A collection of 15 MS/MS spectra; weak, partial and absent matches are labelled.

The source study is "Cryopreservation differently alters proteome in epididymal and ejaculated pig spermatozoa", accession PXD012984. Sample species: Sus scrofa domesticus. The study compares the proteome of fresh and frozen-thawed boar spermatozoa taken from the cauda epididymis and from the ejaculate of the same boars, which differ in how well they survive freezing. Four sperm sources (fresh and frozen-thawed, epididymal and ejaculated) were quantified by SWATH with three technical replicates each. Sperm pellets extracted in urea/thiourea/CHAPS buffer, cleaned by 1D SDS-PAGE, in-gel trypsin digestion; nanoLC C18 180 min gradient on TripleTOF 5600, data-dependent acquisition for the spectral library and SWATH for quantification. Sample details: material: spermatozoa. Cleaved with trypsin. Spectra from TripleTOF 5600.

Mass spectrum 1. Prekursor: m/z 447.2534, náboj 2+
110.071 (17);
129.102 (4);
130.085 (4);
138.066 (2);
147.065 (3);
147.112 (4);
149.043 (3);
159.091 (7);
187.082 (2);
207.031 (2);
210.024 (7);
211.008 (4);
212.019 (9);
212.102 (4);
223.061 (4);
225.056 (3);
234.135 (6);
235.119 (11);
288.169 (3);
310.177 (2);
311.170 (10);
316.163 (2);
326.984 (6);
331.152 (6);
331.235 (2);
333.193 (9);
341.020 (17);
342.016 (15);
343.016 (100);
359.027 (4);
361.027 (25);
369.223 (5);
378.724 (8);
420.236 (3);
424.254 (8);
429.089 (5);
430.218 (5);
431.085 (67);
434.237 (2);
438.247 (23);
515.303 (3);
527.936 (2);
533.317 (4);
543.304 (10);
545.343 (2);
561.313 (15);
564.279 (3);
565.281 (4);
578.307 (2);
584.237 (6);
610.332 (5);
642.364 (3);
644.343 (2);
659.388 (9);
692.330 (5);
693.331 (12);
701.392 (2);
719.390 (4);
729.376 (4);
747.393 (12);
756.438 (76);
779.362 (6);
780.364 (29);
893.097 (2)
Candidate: HPNVLWK (80%)
Peak annotations: 147.112 -> y1, 333.193 -> y2, 545.343 -> y4, 659.388 -> y5, 756.438 -> y6, 378.724 -> y6++, 235.119 -> b2, 561.313 -> b5, 747.393 -> b6, 129.102 -> y1-H2O, 130.085 -> y1-NH3, 316.163 -> y2-NH3, 642.364 -> y5-NH3, 331.152 -> b3-H2O, 430.218 -> b4-H2O, 543.304 -> b5-H2O, 729.376 -> b6-H2O, 533.317 -> a5, 438.247 -> precursor-H2O++, 311.170 -> PNV internal, 424.254 -> PNVL internal, 610.332 -> PNVLW internal, 110.071 -> imm(H), 159.091 -> imm(W)

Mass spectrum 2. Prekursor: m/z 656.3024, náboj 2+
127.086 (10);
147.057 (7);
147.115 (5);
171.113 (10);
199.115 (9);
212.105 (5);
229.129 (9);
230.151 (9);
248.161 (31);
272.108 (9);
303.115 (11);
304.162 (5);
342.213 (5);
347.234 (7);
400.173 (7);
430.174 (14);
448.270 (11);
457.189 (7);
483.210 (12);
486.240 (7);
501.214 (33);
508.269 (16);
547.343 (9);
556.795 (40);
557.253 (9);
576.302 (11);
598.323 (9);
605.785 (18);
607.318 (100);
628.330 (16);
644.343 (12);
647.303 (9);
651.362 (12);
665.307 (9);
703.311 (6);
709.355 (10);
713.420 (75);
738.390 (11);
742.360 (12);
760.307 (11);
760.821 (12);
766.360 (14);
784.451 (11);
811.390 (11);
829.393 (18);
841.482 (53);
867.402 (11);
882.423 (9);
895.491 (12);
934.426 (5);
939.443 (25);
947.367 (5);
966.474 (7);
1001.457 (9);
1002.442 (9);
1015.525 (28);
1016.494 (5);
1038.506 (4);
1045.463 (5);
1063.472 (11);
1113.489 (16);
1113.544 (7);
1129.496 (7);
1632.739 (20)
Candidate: none found

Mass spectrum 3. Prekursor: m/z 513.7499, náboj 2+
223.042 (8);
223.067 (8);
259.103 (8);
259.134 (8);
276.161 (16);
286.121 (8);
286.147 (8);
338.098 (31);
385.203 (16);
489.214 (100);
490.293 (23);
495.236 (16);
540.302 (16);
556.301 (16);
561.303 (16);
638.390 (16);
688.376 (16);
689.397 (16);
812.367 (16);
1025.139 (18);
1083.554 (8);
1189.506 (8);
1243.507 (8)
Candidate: unassigned

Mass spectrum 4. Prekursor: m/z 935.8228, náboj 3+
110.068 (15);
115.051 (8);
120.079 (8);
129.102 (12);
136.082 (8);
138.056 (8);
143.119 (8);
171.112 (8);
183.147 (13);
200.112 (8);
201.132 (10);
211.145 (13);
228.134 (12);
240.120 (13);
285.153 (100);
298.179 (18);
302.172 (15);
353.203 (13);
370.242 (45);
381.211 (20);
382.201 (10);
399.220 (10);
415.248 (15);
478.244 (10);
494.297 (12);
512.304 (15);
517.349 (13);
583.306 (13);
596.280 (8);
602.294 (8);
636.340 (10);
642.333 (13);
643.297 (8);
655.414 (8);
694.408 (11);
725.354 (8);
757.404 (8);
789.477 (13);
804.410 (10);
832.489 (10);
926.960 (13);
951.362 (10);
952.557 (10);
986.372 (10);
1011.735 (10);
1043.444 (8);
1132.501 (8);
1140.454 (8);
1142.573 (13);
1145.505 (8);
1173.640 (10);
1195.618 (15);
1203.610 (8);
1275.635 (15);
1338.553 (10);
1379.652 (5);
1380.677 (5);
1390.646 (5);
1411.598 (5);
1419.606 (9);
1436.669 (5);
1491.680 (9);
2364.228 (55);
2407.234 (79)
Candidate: no peptide assigned

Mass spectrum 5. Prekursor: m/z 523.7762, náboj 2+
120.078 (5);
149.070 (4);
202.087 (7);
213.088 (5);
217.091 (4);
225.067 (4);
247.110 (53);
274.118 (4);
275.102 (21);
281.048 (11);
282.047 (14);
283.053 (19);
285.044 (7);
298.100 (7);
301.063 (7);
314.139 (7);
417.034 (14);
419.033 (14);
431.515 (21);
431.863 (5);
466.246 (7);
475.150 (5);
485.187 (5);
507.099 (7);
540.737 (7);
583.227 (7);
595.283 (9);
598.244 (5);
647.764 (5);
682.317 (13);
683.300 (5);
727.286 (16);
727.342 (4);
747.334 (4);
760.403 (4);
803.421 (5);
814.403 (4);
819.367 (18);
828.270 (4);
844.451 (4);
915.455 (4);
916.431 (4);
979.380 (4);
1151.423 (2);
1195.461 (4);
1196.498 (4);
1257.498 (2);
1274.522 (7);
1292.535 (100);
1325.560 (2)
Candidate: VKHVAC(cam)YGL (50%)
Peak annotations: 682.317 -> y6, 819.367 -> y7, 915.455 -> b8

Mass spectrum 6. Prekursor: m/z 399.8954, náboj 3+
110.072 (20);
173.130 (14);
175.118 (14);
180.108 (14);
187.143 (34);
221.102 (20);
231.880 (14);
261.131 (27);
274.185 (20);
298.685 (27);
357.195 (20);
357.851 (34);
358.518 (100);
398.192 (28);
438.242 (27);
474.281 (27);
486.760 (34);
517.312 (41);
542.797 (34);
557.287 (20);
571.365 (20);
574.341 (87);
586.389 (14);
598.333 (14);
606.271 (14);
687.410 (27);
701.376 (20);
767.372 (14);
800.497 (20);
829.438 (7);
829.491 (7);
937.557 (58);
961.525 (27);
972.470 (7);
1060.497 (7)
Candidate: IM(ox)HLLGDRVK (75%)
Peak annotations: 517.312 -> y4, 574.341 -> y5, 687.410 -> y6, 800.497 -> y7, 937.557 -> y8, 542.797 -> y9++, 261.131 -> b2, 398.192 -> b3, 110.072 -> imm(H)

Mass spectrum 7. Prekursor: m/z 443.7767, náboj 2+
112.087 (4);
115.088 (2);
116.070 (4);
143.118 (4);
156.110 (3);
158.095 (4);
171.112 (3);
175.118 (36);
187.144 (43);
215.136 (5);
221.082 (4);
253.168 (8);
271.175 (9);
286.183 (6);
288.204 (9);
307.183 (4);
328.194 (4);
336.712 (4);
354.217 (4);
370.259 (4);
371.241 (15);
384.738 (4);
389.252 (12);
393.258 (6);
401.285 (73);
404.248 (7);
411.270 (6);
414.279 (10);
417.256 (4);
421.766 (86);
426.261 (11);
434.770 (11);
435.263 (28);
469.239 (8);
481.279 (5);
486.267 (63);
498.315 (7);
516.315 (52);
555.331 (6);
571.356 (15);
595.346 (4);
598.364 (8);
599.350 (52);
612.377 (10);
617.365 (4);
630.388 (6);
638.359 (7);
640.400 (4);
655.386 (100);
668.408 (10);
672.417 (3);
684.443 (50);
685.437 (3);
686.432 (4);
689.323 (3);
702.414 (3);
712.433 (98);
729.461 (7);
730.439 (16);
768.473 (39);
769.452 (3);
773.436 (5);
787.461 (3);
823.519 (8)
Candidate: TLRDLLR (90%)
Error: -0.8 ppm; Matched intensity: 71%
Peak annotations: 175.118 -> y1, 288.204 -> y2, 401.285 -> y3, 516.315 -> y4, 672.417 -> y5, 336.712 -> y5++, 393.258 -> y6++, 215.136 -> b2, 371.241 -> b3, 486.267 -> b4, 599.350 -> b5, 712.433 -> b6, 158.095 -> y1-NH3, 271.175 -> y2-NH3, 655.386 -> y5-NH3, 328.194 -> y5-NH3++, 768.473 -> y6-NH3, 384.738 -> y6-NH3++, 354.217 -> b3-NH3, 469.239 -> b4-NH3, 187.144 -> a2, 571.356 -> a5, 684.443 -> a6, 434.770 -> precursor-H2O++, 435.263 -> precursor-NH3++, 112.087 -> imm(R-NH3)

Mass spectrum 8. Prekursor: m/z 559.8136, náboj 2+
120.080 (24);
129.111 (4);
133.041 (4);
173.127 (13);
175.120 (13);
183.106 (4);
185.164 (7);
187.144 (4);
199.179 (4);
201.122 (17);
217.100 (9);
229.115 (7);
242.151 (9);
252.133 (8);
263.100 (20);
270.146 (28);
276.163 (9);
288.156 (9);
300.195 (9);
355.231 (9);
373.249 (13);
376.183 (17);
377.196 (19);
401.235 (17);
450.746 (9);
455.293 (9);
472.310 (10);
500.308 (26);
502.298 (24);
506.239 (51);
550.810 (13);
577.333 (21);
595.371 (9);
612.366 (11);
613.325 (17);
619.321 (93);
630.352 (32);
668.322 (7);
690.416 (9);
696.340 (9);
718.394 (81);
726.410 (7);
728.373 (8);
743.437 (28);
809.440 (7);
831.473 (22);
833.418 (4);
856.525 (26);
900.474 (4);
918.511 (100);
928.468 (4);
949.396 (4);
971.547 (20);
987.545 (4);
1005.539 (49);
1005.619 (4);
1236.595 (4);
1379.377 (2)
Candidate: no confident match

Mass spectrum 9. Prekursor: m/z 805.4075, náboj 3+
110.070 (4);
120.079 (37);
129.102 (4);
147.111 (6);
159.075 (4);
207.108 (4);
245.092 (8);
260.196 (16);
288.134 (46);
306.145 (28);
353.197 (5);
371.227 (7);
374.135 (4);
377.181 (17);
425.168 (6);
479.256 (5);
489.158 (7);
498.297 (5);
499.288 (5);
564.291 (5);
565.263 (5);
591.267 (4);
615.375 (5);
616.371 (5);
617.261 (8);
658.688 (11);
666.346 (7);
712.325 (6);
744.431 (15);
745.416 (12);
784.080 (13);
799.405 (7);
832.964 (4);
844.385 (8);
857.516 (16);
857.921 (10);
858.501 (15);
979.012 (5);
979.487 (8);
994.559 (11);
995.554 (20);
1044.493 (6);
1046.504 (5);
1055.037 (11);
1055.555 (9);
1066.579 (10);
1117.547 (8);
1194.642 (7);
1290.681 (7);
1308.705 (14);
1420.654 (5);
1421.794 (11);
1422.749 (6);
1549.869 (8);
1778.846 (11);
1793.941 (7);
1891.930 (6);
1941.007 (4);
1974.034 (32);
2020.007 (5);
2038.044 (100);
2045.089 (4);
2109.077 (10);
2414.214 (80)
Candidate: not identified

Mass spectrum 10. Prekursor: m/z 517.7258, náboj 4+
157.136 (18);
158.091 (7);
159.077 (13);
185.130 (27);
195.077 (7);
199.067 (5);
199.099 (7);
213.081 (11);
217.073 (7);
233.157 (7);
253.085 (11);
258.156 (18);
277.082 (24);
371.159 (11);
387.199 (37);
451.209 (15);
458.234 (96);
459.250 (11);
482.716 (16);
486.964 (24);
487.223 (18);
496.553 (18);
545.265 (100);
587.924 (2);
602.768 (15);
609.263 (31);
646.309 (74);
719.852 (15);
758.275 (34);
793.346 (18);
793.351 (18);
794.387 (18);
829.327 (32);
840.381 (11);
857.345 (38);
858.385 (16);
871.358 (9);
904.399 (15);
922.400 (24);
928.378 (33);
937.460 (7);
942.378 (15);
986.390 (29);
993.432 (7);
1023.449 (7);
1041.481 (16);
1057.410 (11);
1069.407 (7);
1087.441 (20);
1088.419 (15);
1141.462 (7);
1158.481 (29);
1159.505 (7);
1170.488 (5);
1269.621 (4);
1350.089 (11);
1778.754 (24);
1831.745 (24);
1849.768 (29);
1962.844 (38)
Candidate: unknown

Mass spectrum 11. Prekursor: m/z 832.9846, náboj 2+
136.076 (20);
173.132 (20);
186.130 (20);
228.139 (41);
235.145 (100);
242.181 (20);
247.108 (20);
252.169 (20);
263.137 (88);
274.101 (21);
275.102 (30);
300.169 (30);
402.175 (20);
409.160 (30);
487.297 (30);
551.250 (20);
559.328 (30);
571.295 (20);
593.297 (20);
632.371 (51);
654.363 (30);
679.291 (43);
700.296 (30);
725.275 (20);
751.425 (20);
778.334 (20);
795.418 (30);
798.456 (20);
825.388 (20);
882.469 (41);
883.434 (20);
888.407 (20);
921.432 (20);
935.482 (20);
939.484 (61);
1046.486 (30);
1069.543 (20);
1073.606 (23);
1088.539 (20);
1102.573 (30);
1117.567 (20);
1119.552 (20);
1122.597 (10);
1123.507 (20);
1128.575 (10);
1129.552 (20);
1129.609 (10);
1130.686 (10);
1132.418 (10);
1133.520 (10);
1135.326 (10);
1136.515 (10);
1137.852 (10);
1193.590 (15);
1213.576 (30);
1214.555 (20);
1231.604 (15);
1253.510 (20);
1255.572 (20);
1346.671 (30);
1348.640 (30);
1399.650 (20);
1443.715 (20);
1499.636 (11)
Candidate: unassigned

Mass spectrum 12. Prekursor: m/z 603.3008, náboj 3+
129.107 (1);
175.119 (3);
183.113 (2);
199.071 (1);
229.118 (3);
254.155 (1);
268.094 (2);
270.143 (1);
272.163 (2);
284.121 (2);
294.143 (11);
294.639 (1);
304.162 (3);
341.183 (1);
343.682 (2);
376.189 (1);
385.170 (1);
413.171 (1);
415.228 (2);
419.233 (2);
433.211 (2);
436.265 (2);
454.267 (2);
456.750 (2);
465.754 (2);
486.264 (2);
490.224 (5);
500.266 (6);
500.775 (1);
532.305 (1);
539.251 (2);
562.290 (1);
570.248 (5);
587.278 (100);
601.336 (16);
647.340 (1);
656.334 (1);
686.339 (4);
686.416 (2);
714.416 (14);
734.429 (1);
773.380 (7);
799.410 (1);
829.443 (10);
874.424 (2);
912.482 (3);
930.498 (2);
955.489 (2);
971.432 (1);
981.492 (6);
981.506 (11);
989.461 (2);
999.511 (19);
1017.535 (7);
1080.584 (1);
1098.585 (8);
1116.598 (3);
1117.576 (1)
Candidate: VYTNDILAMLSPEGER (65%)
Peak annotations: 175.119 -> y1, 304.162 -> y2, 490.224 -> y4, 587.278 -> y5, 294.143 -> y5++, 989.461 -> y9, 773.380 -> y14++, 570.248 -> y5-NH3, 1117.576 -> b10-NH3, 229.118 -> DI internal

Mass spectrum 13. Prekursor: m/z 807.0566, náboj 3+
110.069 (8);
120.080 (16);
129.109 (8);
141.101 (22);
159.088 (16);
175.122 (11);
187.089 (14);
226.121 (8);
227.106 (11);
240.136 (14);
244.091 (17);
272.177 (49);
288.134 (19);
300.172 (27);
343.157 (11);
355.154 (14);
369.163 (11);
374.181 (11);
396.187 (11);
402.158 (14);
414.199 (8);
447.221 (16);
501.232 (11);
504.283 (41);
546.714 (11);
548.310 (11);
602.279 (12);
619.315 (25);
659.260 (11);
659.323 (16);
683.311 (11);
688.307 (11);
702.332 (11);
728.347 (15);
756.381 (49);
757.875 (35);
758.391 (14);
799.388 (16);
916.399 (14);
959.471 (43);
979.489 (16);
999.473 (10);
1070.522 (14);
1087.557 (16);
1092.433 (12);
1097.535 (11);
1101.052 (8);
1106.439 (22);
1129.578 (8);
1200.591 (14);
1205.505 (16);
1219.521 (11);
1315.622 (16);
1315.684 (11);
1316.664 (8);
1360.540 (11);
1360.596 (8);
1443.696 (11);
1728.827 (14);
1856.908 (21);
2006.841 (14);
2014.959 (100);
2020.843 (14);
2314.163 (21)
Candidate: no peptide assigned

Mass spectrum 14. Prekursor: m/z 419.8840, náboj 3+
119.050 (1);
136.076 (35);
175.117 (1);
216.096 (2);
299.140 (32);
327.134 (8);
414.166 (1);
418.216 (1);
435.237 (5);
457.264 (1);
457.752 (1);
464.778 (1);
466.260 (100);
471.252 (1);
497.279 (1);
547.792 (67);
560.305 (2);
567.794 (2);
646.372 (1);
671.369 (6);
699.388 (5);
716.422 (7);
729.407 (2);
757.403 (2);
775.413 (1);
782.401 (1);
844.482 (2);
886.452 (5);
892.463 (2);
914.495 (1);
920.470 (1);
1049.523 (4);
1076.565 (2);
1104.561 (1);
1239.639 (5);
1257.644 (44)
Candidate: YYREPFVQR (90%)
Error: -0.0 ppm; Matched intensity: 83%
Peak annotations: 175.117 -> y1, 646.372 -> y5, 775.413 -> y6, 466.260 -> y7++, 547.792 -> y8++, 327.134 -> b2, 757.403 -> y6-H2O, 914.495 -> y7-NH3, 457.752 -> y7-NH3++, 1076.565 -> y8-H2O, 299.140 -> a2, 1257.644 -> precursor, 136.076 -> imm(Y)

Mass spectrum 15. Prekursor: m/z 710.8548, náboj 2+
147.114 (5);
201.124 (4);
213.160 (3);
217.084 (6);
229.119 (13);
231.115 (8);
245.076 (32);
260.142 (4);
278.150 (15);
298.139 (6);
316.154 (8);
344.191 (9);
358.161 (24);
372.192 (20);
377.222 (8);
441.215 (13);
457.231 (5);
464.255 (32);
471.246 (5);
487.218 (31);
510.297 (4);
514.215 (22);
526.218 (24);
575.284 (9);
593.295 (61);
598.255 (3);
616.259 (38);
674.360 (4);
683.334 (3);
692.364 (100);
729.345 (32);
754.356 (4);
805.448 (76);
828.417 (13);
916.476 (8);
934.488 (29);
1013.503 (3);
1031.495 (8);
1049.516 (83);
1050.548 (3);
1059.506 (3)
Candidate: unknown